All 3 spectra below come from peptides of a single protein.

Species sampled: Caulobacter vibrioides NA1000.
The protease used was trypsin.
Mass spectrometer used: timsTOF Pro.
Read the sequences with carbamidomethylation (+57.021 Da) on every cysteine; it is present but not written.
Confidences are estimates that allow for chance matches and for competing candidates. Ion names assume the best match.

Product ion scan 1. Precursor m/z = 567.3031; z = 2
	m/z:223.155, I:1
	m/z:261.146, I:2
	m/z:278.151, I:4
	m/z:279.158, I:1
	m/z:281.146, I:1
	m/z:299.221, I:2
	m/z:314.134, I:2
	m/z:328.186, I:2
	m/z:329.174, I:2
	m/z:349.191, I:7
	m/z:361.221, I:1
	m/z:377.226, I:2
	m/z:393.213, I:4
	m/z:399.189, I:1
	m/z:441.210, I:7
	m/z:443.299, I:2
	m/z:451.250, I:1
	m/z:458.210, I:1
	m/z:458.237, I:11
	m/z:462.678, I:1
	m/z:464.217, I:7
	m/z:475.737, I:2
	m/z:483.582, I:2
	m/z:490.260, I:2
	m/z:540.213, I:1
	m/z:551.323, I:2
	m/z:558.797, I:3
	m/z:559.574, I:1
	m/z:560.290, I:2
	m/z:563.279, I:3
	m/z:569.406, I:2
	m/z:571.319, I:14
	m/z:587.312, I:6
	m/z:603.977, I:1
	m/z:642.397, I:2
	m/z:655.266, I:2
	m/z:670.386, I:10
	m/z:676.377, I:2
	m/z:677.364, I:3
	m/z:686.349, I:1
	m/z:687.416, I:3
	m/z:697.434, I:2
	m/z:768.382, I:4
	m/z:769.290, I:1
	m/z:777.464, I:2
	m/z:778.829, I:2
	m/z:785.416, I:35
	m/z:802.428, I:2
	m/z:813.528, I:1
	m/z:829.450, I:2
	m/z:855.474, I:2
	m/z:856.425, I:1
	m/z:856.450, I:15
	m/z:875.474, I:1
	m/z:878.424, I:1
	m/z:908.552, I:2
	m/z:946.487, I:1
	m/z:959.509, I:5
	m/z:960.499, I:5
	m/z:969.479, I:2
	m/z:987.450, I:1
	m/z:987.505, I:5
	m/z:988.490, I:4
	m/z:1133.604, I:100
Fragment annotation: 278.15 [y2 +MK]; 349.19 [y3 +A]; 464.22 [y4 +D]; 563.28 [y5 +V]; 676.38 [y6 +I]; 878.42 [y8 +SD]; 458.24 [b4]; 571.32 [b5 +I]; 670.39 [b6 +V]; 785.42 [b7 +D]; 393.21 [b7^2]; 856.45 [b8 +A]; 987.51 [b9 +M]; 441.21 [b4-17]; 768.38 [b7-17]; 969.48 [b9-18]; 642.40 [a6]; 558.80 [p-17^2]; 1133.60 [p]; 328.19 [int(DIV)]
First choice: RVSDIVDAMK (confidence 0.99)

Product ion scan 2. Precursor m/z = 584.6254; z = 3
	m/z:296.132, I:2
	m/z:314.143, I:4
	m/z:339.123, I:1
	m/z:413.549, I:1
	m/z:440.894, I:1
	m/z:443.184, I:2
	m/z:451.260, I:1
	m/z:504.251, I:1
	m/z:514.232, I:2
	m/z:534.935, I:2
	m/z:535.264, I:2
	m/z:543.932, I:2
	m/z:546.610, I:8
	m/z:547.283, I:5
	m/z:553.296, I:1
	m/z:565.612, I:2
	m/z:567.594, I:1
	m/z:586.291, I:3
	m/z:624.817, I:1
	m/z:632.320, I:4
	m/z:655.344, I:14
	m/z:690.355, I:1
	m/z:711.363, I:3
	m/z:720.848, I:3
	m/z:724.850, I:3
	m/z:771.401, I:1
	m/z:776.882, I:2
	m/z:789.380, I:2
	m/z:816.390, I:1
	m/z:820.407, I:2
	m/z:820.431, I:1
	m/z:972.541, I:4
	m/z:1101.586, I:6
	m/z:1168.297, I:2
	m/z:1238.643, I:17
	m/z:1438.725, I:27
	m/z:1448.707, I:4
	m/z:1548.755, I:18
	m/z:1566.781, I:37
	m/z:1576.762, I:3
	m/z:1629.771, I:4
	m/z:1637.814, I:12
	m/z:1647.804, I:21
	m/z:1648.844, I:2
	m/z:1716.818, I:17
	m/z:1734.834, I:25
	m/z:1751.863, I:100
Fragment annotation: 535.26 [y5]; 632.32 [y6 +P]; 451.26 [y8^2 +IR]; 972.54 [y9 +A]; 1101.59 [y10 +E]; 1238.64 [y11 +H]; 655.34 [y12^2 +A]; 1438.73 [y13 +E]; 1566.78 [y14 +Q]; 1637.81 [y15 +A]; 546.61 [y15^3]; 314.14 [b3 +NAQ]; 443.18 [b4 +E]; 514.23 [b5 +A]; 789.38 [b15^2]; 771.40 [y7-17]; 1548.76 [y14-18]; 296.13 [b3-18]; 1751.86 [p]
First choice: NAQEAHEAIRPTAMGR (confidence 0.99)

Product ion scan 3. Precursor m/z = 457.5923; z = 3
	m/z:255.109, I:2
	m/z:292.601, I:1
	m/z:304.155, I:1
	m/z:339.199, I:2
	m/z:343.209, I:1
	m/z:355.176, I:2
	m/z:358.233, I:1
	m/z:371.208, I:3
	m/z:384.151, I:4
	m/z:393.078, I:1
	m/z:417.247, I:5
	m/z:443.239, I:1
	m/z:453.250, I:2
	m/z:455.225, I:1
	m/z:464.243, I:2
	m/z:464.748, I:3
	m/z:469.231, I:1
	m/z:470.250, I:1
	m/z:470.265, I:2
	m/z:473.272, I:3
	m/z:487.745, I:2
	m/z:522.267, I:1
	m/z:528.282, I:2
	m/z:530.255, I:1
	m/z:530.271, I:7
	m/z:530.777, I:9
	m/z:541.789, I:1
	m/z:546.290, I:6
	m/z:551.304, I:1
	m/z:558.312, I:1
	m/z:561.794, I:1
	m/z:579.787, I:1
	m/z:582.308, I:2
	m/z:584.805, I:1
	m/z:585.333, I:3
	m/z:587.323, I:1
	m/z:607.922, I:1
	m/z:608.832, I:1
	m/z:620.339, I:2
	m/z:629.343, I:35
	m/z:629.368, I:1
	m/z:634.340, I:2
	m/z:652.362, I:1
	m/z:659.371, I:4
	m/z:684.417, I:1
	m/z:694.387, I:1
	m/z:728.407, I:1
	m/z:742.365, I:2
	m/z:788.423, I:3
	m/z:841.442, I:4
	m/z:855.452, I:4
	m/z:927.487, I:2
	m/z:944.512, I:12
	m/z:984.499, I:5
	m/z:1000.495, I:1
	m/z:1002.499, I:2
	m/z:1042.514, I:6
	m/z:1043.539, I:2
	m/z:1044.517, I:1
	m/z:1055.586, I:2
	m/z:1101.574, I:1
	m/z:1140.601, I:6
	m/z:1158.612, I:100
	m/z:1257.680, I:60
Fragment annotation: 417.25 [y3 +IER]; 546.29 [y4 +E]; 659.37 [y5 +L]; 788.42 [y6 +E]; 944.51 [y7 +R]; 530.27 [y8^2 +D]; 1158.61 [y9 +V]; 1257.68 [y10 +V]; 629.34 [y10^2]; 528.28 [y4-18]; 927.49 [y7-17]; 464.24 [y7-17^2]; 1042.51 [y8-17]; 1140.60 [y9-18]; 620.34 [y10-18^2]; 694.39 [b6-18]; 530.78 [y8^2 M+1]
First choice: LVVDRELEIER (confidence 0.99)

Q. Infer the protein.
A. DNA topoisomerase 1 (topA, A0A0H3CA12).

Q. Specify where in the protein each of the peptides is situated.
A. RVSDIVDAMK (61-70), LVVDRELEIER (176-186), NAQEAHEAIRPTAMGR (344-359).

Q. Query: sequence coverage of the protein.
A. 4% of the protein: 37 of 899 residues.